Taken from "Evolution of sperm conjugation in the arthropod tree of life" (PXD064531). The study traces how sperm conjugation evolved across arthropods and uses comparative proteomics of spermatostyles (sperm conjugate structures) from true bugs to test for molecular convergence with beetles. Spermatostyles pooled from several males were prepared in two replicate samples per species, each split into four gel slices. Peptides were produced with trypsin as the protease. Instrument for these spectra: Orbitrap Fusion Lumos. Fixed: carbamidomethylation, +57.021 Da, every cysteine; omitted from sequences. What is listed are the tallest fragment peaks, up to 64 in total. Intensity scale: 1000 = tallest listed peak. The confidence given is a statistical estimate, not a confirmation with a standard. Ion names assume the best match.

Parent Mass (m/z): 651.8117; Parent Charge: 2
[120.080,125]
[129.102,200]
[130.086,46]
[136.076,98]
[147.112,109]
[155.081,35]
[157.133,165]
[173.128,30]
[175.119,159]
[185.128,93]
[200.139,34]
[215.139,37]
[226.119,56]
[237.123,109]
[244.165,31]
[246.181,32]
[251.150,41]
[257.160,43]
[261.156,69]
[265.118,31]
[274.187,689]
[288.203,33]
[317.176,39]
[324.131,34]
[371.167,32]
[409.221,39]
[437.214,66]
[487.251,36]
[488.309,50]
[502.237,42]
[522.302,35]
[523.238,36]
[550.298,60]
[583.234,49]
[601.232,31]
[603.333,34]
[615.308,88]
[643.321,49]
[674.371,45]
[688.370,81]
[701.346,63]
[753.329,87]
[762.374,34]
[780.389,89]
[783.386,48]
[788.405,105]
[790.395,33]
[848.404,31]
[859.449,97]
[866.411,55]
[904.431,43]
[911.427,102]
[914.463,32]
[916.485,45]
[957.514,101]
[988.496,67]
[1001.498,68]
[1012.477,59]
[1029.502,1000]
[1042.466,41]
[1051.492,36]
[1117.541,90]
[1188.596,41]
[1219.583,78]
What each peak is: 147.112 [y1 +K]; 261.156 [y2 +N]; 523.238 [y4 +MM]; 753.329 [y6 +TE]; 866.411 [y7 +L]; 502.237 [y8^2+ +H]; 437.214 [b4]; 550.298 [b5 +L]; 780.389 [b7 +TE]; 911.427 [b8 +M]; 1042.466 [b9 +M]; 129.102 [y1-18]; 130.086 [y1-17]; 848.404 [y7-18]; 317.176 [b6-18^2+]; 762.374 [b7-18]; 409.221 [a4]; 522.302 [a5]
Proposed peptide: LGEHLTEMMNK
Reliability: 0.99
Other contenders: none
Mods: none; Calculated monoisotopic mass: 1301.6108 Da; Error: -1.5 ppm; Residues whose order the peaks leave open: L1-E3, T6-E7